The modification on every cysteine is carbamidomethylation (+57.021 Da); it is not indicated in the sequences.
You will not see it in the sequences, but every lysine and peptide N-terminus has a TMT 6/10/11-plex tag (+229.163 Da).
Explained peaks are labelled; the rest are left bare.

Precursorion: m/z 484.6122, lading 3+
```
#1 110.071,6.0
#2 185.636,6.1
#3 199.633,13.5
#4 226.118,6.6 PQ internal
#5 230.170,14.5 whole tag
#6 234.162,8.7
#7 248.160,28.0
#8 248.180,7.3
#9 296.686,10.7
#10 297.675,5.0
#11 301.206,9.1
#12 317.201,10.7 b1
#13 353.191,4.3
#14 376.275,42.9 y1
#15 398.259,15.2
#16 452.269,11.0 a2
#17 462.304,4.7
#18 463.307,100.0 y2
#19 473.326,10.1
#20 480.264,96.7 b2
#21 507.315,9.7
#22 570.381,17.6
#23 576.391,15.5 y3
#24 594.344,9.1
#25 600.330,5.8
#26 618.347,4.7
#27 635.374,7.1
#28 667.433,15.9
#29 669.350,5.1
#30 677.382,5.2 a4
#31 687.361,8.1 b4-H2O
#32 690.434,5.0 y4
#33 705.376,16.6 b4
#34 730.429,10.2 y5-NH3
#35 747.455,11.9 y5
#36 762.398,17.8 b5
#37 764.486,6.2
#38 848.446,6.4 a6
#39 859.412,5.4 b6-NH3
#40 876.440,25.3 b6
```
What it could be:
1) SYPQGNISK [99%]
Modifications: only the fixed ones | Mass error: -2.6 ppm | Intensity explained: 66% | Bond coverage: 7 of 8 | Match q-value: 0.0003 | Species: Chaetomium thermophilum | Residues whose order the peaks leave open: P3-Q4

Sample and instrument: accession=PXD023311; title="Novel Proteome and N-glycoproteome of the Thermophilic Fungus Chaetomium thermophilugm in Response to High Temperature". Organism(s): Thermochaetoides thermophila. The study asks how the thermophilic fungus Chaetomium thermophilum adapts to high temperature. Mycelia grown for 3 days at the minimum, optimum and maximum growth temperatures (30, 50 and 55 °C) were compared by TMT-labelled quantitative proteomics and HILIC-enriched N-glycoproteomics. Recorded for this sample: strain: CGMCC 3.17990; material: mycelium; medium: CCM medium; time: 3 days growth; temperature: 30, 50 and 55 °C mixed in one TMT set; fraction: 13. The protease used was trypsin. The instrument was Q Exactive Plus, and the fragmentation method was HCD.